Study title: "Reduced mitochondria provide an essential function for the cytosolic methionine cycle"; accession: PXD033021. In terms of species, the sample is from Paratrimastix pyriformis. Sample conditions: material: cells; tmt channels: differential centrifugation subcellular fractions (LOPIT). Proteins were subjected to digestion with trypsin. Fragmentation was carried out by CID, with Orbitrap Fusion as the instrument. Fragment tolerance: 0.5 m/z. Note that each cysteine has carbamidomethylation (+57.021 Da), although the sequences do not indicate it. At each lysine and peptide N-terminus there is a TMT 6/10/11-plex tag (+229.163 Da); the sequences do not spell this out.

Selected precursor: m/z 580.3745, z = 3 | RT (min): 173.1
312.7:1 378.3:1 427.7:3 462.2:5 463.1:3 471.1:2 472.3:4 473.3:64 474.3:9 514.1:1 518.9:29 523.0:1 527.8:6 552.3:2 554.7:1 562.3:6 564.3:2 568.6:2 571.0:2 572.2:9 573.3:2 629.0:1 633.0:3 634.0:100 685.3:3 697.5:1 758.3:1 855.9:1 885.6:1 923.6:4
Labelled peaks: 473.3 y2+; 572.2 y3+; 685.3 y4+; 427.7 b6++; 527.8 b8++; 634.0 b10++; 923.6 b7-H2O+; 462.2 b7-H2O++; 518.9 b8-H2O++; 474.3 y2+ iso1; 573.3 y3+ iso1
Interpretation: DPLSLVSLLVPK
Confidence: 90%
Formula: C76[13C]8H145N15[15N]2O21 | Theoretical neutral mass: 1738.1010 Da | Error: +0.4 ppm | Matched intensity: 86% | Bonds covered: 4 of 11 | Residues the ladder does not order: D1-V6, S7-L8, P11-K12